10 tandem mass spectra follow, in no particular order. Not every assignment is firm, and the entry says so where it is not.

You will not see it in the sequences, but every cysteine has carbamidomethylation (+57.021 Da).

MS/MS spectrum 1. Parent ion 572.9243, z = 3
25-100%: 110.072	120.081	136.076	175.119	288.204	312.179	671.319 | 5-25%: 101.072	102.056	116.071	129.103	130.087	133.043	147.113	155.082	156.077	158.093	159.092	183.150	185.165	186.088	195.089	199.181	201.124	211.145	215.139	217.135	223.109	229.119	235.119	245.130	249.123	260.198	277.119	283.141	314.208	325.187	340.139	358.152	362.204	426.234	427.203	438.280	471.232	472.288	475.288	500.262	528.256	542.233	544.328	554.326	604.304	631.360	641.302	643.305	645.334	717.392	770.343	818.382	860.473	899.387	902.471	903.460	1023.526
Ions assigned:
m/z 102.056: imm E
m/z 110.072: imm H
m/z 120.081: imm F
m/z 136.076: imm Y
m/z 158.093: y1-NH3
m/z 175.119: y1
m/z 195.089: b2
m/z 201.124: internal-EV-CO
m/z 229.119: internal-EV
m/z 249.123: internal-FE-CO
m/z 277.119: internal-FE
m/z 312.179: y2
m/z 340.139: b3-H2O
m/z 358.152: b3
m/z 427.203: y3
m/z 471.232: b4
m/z 500.262: a5
m/z 528.256: b5
m/z 542.233: y4
m/z 641.302: y5
m/z 671.319: b6
m/z 770.343: y6
m/z 818.382: b7
m/z 899.387: y7
Best hit: HGYIGE[Methyl]FEEVDDHR
How sure: 90%
Other candidates: nothing close
Precursor error: -1.7 ppm
Cleavages seen: 12 of 13
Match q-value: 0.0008

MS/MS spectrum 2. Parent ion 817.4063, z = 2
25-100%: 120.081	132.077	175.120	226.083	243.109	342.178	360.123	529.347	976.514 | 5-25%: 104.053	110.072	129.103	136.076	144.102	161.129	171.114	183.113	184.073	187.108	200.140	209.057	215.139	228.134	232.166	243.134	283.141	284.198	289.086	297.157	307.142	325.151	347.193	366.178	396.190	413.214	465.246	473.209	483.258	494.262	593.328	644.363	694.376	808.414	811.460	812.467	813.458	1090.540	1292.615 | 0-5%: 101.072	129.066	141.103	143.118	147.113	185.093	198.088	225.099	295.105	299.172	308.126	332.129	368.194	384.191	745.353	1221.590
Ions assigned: none
Best hit: no peptide assigned

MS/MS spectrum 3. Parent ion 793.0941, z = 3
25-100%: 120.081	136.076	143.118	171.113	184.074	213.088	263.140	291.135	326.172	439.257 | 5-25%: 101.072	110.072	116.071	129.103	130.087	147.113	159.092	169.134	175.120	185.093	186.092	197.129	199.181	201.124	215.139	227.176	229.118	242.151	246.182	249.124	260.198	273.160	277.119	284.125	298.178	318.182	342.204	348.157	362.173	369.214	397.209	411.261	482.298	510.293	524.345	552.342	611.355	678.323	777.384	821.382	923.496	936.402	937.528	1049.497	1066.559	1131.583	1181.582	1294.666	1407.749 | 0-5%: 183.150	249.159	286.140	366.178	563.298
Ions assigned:
m/z 110.072: imm H
m/z 120.081: imm F
m/z 129.103: y1-H2O
m/z 130.087: y1-NH3
m/z 143.118: a2
m/z 147.113: y1
m/z 171.113: b2
m/z 246.182: y2
m/z 284.125: internal-APD
m/z 318.182: b3
m/z 326.172: internal-PDI
m/z 342.204: internal-DIL
m/z 362.173: internal-FE[Methyl]A
m/z 366.178: internal-HLD
m/z 397.209: internal-APDI
m/z 439.257: internal-PDIL
m/z 552.342: internal-PDILL
m/z 563.298: internal-PTNHL
m/z 611.355: y5
m/z 678.323: internal-PTNHLD
m/z 923.496: y8
m/z 1066.559: y9
m/z 1181.582: y10
m/z 1294.666: y11
m/z 1407.749: y12
Best hit: AVFE[Methyl]APDILLLDE[Methyl]PTNHLDVK
How sure: 60%
Other candidates: AVFEAPD[Methyl]ILLLDE[Methyl]PTNHLDVK (prob. 20%)
Localization is not certain.

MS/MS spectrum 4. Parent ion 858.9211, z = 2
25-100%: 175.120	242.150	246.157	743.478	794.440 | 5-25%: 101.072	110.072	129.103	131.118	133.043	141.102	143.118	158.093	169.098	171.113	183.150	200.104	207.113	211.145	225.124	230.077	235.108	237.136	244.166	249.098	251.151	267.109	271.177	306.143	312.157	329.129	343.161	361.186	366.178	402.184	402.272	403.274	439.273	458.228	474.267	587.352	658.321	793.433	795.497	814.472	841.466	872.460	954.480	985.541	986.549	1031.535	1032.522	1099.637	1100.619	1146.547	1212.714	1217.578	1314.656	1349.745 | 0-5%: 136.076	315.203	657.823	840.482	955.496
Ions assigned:
m/z 101.072: imm Q
m/z 133.043: imm C(cam)
m/z 158.093: y1-NH3
m/z 175.120: y1
m/z 225.124: b2-NH3
m/z 242.150: b2
m/z 246.157: y2
m/z 329.129: internal-CPA
m/z 361.186: y3
m/z 402.184: b3
m/z 474.267: y4
m/z 587.352: y5
m/z 657.823: y12(2+)
m/z 658.321: y12(2+) iso1
m/z 814.472: y7
m/z 1031.535: y9
m/z 1146.547: y10
m/z 1217.578: y11
m/z 1314.656: y12
Best hit: IQCPADGCNLIIDAR with an M+1 precursor
How sure: 90%
Other candidates: nothing close
Cleavages seen: 11 of 14

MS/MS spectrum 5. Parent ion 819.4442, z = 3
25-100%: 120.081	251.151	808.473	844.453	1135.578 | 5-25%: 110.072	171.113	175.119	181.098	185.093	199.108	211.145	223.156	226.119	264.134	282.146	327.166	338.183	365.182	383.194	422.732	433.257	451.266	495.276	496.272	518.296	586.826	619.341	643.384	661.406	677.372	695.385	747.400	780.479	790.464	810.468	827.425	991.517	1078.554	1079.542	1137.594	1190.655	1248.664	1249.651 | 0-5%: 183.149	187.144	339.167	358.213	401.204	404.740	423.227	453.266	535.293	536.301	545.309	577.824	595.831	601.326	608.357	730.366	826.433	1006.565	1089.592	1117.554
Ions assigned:
m/z 110.072: imm H
m/z 120.081: imm F
m/z 171.113: internal-IG
m/z 175.119: y1
m/z 181.098: internal-PT-H2O
m/z 183.149: internal-LP-CO
m/z 199.108: internal-PT
m/z 211.145: internal-LP
m/z 223.156: a2
m/z 226.119: internal-PQ
m/z 251.151: b2
m/z 327.166: internal-PQT
m/z 338.183: b3
m/z 358.213: internal-PLF
m/z 401.204: internal-PTTT
m/z 404.740: b7(2+)
m/z 422.732: y7(2+)
m/z 433.257: b4-H2O
m/z 451.266: b4
m/z 453.266: b8(2+)
m/z 518.296: y4
m/z 545.309: b10-H2O(2+)
m/z 595.831: b11-H2O(2+)
m/z 601.326: y5-H2O
m/z 619.341: y5
m/z 661.406: b6
m/z 730.366: y6-NH3
m/z 747.400: y6
m/z 780.479: a7
m/z 790.464: b7-H2O
m/z 808.473: b7
m/z 827.425: y7-NH3
m/z 844.453: y7
m/z 991.517: y8
m/z 1006.565: b9
m/z 1078.554: y9
m/z 1117.554: y10-H2O
m/z 1135.578: y10
m/z 1190.655: b11-H2O
m/z 1248.664: y11
Best hit: HLSLPLFPTTTIGSFPQTSE[Methyl]IR
How sure: 85%
Other candidates: nothing close
Precursor error: -0.1 ppm
Cleavages seen: 16 of 21
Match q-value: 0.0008

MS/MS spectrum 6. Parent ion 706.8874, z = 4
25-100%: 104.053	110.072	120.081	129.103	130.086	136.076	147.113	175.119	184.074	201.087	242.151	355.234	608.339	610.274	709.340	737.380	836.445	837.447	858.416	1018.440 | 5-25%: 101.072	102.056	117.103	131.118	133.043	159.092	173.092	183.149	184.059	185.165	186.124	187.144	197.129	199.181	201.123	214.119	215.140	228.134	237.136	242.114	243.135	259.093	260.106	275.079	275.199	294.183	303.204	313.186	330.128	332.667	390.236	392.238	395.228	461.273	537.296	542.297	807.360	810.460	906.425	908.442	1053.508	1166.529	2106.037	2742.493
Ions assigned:
m/z 101.072: imm Q
m/z 104.053: imm M
m/z 120.081: imm F
m/z 129.103: y1-H2O
m/z 130.086: y1-NH3
m/z 133.043: imm C(cam)
m/z 147.113: y1
m/z 242.151: b2
m/z 260.106: internal-GMA
m/z 275.079: internal-CGG
m/z 294.183: y2
m/z 355.234: b3
m/z 395.228: y3
m/z 542.297: y4
m/z 858.416: y8
m/z 1018.440: y9
Best hit: IQLIDNLLDKVNTLIVCGGMAFTFK with an M+1 precursor
How sure: 85%
Other candidates: nothing close
Cleavages seen: 8 of 24
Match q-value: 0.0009

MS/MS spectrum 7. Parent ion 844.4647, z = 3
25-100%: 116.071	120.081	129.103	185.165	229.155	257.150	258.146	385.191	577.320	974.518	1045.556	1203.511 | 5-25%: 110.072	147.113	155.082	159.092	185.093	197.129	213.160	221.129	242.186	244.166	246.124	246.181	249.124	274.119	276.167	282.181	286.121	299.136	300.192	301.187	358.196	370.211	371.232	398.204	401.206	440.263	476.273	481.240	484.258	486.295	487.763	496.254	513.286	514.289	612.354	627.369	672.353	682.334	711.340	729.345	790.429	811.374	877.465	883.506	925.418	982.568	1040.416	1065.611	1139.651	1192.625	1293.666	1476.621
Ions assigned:
m/z 120.081: imm F
m/z 129.103: y1-H2O
m/z 147.113: y1
m/z 155.082: internal-PG
m/z 185.093: internal-PS
m/z 185.165: internal-VL-CO
m/z 213.160: internal-VL
m/z 221.129: internal-TF-CO
m/z 229.155: a2
m/z 242.186: internal-LK
m/z 246.181: y2
m/z 249.124: internal-TF
m/z 257.150: b2
m/z 258.146: internal-TGV
m/z 282.181: internal-VVT-H2O
m/z 286.121: internal-PGM
m/z 299.136: internal-PSN
m/z 300.192: internal-VVT
m/z 358.196: b3
m/z 371.232: internal-TGVL
m/z 385.191: internal-PGMV
m/z 398.204: internal-PSNV
m/z 401.206: internal-E[Methyl]TGV
m/z 476.273: y4
m/z 484.258: internal-PGMVV
m/z 486.295: a5
m/z 487.763: y9(2+)
m/z 514.289: b5
m/z 577.320: y5
m/z 627.369: b6
m/z 790.429: y7
m/z 877.465: y8
m/z 974.518: y9
m/z 1045.556: y10
m/z 1139.651: b11
m/z 1192.625: y11
m/z 1293.666: y12
Best hit: IE[Methyl]TGVLKPGMVVTFAPSNVTTEVK
How sure: 90%
Other candidates: nothing close
Precursor error: +0.2 ppm
Cleavages seen: 15 of 23
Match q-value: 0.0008

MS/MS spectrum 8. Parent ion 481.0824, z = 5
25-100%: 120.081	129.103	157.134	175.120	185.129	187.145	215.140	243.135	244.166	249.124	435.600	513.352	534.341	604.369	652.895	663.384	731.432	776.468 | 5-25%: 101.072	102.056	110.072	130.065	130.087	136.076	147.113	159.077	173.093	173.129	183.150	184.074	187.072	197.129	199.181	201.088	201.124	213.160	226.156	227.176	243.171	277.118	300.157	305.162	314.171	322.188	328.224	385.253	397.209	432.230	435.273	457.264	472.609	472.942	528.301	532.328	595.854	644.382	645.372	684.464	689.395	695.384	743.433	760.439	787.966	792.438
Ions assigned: none
Best hit: unidentified

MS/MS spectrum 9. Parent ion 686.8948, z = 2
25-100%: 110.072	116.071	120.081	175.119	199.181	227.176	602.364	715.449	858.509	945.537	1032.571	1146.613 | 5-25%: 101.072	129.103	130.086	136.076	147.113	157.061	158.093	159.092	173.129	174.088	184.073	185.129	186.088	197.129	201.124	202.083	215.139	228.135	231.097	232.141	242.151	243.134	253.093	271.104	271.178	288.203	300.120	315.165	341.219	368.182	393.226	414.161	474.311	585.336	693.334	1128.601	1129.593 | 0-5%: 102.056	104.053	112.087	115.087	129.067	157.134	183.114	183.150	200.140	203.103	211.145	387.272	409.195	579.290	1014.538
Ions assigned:
m/z 101.072: imm Q
m/z 112.087: imm R-NH3
m/z 158.093: y1-NH3
m/z 174.088: internal-NS-CO
m/z 175.119: y1
m/z 184.073: internal-NS-H2O
m/z 199.181: a2
m/z 200.140: internal-IN-CO
m/z 202.083: internal-NS
m/z 203.103: internal-SE[Methyl]-CO
m/z 227.176: b2
m/z 228.135: internal-IN
m/z 231.097: internal-SE[Methyl]
m/z 242.151: internal-IQ
m/z 271.178: y2-NH3
m/z 288.203: y2
m/z 315.165: internal-INS
m/z 341.219: b3
m/z 387.272: y3
m/z 585.336: y5-NH3
m/z 602.364: y5
m/z 715.449: y6
m/z 858.509: y7
m/z 945.537: y8
m/z 1032.571: y9
m/z 1128.601: y10-H2O
m/z 1129.593: y10-NH3
m/z 1146.613: y10
Best hit: LINSSE[Methyl]IQSVLR
How sure: 90%
Other candidates: nothing close
Precursor error: +2.1 ppm
Cleavages seen: 9 of 11
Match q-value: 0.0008

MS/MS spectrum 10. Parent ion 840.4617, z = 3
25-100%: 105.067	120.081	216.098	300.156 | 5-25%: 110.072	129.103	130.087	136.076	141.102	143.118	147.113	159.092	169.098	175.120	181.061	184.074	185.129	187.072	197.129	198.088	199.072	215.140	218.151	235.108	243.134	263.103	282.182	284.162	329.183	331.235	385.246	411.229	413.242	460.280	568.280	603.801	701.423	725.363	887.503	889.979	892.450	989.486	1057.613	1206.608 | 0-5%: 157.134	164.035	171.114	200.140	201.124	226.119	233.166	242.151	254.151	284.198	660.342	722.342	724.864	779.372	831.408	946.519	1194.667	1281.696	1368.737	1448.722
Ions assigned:
m/z 110.072: imm H
m/z 129.103: y1-H2O
m/z 130.087: y1-NH3
m/z 147.113: y1
m/z 159.092: imm W
m/z 198.088: b2-H2O
m/z 199.072: b2-NH3
m/z 200.140: y2-H2O
m/z 201.124: y2-NH3
m/z 216.098: b2
m/z 218.151: y2
m/z 242.151: internal-GAL
m/z 282.182: internal-IPA
m/z 284.198: internal-GII
m/z 300.156: internal-LEG
m/z 329.183: b3
m/z 331.235: y3
m/z 413.242: internal-LEGI
m/z 460.280: y4
m/z 701.423: y7
m/z 887.503: y8
m/z 889.979: y17(2+)
m/z 946.519: y18(2+)
m/z 1057.613: y10
m/z 1194.667: y11
m/z 1281.696: y12
m/z 1368.737: y13
Best hit: SQLEGIIPALESSHGIWGALELAK
How sure: 99%
Other candidates: nothing close
Precursor error: +8.0 ppm
Cleavages seen: 14 of 23
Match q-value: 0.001
Termini: one end was not made by the enzyme

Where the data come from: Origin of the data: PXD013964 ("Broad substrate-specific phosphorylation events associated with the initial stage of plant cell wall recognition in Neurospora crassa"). Sample origin: Neurospora crassa. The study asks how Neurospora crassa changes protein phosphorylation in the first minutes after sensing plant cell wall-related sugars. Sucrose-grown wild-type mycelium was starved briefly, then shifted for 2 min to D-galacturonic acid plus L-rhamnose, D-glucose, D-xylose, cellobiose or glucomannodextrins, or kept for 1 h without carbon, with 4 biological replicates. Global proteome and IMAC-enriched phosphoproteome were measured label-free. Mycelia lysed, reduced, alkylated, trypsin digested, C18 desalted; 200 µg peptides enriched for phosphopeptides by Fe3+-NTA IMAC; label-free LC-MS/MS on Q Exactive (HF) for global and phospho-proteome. Recorded for this sample: strain: FGSC 2489; genotype: wild type; medium: Vogel's salts, pre-grown on 2% sucrose; treatment: cellobiose; dose: 0.5%; time: 2 minute. Proteins were proteolysed with trypsin.